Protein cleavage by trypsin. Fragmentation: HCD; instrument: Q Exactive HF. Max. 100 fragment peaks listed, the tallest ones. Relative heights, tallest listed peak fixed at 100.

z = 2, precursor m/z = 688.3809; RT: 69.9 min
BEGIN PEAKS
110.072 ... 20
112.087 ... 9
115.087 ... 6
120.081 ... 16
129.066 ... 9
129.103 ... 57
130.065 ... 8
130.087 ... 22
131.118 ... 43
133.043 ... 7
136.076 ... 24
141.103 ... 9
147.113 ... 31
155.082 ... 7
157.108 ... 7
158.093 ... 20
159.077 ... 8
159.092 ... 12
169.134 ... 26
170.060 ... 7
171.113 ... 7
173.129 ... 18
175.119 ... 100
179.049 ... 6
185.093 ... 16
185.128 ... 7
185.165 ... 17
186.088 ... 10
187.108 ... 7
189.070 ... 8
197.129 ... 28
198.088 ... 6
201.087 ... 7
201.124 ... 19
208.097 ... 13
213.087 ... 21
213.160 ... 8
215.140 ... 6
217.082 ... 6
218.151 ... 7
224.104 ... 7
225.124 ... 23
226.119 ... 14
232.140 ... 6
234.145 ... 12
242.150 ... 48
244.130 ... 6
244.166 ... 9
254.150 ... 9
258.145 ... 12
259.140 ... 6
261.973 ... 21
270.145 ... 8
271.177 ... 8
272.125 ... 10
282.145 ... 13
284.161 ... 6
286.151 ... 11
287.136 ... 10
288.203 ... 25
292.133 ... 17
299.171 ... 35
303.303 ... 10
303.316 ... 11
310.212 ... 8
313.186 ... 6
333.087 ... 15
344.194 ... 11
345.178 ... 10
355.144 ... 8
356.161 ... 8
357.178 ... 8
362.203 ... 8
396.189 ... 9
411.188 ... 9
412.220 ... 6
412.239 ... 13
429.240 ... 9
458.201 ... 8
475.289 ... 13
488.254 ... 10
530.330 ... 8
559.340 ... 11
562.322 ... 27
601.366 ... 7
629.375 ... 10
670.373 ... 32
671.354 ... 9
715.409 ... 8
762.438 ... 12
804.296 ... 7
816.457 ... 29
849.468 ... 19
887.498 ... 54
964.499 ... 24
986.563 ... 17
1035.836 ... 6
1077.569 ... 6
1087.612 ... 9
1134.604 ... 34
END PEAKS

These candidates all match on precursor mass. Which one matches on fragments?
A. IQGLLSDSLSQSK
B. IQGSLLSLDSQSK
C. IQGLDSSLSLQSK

Which one? C, IQGLDSSLSLQSK. In terms of matched b and y ions, the counts are 9 for A, 7 for B and 11 for C.

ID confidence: near certain, 99%
Ions assigned: y1-H2O 129.10, b2 242.15, b3 299.17, y11 1134.60, y1 147.11, y5 562.32, y9 964.50, b2-NH3 225.12, y1-NH3 130.09, y8 849.47, b3-NH3 282.15, y4 475.29, y2 234.15, y7 762.44, y3-H2O 344.19, y3-NH3 345.18, y3 362.20, a3 271.18